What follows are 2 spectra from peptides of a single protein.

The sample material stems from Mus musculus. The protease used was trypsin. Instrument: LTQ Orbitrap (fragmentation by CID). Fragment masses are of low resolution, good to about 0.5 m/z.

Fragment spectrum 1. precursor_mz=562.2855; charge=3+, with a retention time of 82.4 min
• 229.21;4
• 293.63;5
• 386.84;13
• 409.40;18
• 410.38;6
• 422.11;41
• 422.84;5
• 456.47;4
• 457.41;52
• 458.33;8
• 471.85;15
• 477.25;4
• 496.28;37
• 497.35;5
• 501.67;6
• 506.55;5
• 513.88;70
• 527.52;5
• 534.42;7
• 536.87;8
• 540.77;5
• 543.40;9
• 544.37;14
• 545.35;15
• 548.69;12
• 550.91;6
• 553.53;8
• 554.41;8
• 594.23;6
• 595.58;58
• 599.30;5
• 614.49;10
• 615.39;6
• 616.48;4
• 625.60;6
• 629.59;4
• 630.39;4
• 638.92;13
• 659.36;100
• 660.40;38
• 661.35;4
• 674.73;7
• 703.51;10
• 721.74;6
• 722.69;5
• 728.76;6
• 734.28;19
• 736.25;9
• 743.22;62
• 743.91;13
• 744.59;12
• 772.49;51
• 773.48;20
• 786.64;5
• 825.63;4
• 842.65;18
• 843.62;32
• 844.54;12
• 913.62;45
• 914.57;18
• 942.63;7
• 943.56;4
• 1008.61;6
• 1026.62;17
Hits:
1. SIGQDIEVALYSFDK (0.99)
Peak annotations: 409.40 [y3], 496.28 [y4], 659.36 [y5], 772.49 [y6], 386.84 [y6(2+)], 843.62 [y7], 942.63 [y8], 471.85 [y8(2+)], 743.22 [y13(2+)], 614.49 [b6], 842.65 [b8], 913.62 [b9], 457.41 [b9(2+)], 1026.62 [b10], 513.88 [b10(2+)], 595.58 [b11(2+)], 638.92 [b12(2+)], 1008.61 [b10-18], 703.51 [b13-18(2+)], 422.11 [b8(2+) or y7(2+)], 410.38 [y3 M+1], 497.35 [y4 M+1], 660.40 [y5 M+1], 773.48 [y6 M+1], 844.54 [y7 M+1], 914.57 [b9 M+1], 943.56 [y8 M+1]

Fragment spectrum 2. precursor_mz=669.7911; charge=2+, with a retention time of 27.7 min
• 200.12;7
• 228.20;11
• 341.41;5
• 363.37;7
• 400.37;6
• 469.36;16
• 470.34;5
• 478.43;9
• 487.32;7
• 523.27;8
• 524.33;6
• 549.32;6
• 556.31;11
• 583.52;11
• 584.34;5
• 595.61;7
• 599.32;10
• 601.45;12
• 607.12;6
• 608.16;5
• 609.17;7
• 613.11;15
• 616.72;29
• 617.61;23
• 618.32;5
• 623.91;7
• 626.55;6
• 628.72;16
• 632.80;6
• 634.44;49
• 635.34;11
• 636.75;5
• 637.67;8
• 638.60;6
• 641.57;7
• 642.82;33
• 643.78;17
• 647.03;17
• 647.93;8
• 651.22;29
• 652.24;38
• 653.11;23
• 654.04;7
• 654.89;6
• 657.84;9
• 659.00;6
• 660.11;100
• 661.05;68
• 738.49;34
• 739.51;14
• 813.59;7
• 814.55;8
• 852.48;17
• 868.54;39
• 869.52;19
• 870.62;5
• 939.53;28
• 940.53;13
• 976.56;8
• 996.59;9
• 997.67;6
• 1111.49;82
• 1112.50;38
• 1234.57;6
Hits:
1. NID(+57.02)SNPYDTDK (0.90)
Peak annotations: 363.37 [y3], 478.43 [y4], 738.49 [y6], 852.48 [y7], 939.53 [y8], 1111.49 [y9], 556.31 [y9(2+)], 613.11 [y10(2+)], 228.20 [b2], 400.37 [b3], 487.32 [b4], 601.45 [b5], 976.56 [b8], 469.36 [b4-18], 200.12 [a2], 739.51 [y6 M+1], 940.53 [y8 M+1], 1112.50 [y9 M+1]

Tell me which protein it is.
Vesicle-fusing ATPase (Nsf, P46460).

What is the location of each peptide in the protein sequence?
SIGQDIEVALYSFDK (73-87), NIDSNPYDTDK (106-116).

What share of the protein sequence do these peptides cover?
26 of 744 residues; coverage 3%.